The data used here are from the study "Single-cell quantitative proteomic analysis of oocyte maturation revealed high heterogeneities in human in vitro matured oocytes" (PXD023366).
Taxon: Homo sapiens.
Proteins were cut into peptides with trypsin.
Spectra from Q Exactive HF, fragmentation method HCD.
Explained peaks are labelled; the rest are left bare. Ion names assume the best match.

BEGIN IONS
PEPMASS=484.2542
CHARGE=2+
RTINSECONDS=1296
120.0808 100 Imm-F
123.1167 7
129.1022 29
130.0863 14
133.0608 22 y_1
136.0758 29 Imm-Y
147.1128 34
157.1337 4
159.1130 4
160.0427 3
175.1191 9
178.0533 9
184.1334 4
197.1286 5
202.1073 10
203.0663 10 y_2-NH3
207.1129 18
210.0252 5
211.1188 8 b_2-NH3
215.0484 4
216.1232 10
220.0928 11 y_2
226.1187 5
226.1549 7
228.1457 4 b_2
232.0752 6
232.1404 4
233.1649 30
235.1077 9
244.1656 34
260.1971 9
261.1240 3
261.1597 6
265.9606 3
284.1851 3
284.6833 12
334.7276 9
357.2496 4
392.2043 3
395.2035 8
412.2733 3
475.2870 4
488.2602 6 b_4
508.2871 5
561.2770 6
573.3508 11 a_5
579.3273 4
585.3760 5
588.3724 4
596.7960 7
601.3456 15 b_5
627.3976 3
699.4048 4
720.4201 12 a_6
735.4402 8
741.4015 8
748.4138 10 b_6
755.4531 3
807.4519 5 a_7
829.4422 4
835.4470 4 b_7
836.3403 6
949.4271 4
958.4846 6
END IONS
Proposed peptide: ARPYLFSN
Assignment confidence: probable
Modified residues: none
Theoretical neutral mass: 966.4923 Da
Intensity explained: 37%
Bonds covered: 5 of 7
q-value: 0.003
Source protein: 2-amino-3-ketobutyrate coenzyme A ligase, mitochondrial (GCAT, O75600)
Residues: 289-296
Protein's organism: Homo sapiens
Precursor neutral mass: 966.494 Da